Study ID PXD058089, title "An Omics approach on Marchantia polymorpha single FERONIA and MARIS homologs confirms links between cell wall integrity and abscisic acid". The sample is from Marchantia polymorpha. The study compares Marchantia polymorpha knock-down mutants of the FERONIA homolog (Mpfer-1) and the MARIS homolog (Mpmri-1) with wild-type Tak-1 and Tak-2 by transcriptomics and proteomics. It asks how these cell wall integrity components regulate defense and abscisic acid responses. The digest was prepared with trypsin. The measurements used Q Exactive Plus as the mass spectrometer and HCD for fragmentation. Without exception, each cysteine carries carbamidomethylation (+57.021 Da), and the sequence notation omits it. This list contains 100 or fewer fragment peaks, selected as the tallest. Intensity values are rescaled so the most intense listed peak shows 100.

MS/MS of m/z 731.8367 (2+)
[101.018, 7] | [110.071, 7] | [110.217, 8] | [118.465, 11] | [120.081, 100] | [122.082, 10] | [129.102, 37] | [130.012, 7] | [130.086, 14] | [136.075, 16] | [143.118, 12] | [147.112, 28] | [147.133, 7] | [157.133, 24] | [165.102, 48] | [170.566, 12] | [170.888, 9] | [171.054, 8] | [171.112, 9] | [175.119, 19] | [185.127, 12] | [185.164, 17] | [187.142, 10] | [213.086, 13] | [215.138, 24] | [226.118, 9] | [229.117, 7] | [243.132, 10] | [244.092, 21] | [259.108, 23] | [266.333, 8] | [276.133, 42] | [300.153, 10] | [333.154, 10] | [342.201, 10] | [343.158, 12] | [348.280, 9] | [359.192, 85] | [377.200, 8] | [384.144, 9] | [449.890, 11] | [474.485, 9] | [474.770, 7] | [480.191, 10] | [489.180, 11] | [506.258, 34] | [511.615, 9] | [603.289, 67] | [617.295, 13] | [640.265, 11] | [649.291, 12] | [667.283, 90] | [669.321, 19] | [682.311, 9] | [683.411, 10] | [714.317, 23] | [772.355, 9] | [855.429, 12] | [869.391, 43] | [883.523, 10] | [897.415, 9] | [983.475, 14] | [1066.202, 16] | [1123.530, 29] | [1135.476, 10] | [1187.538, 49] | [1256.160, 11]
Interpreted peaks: {"147.11": "y1", "359.19": "y3", "506.26": "y4", "669.32": "y5", "855.43": "y7", "983.48": "y8", "1187.54": "y10", "276.13": "b2", "333.15": "b3", "480.19": "b4", "129.10": "y1-18", "130.09": "y1-17", "649.29": "y11-18(2+)", "259.11": "b2-17", "120.08": "immonium F", "136.08": "immonium Y"}
Proposed sequence: FQGM(ox)QSVYFPDK - 0.99
Mods: oxidation on M4
Mass error: -0.7 ppm
Intensity explained: 39%
Backbone bonds with an ion: 8 of 11
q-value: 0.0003
Precursor neutral mass: 1461.659 Da
Stretches of unproven order: F1-Q2, S6-V7, P10-D11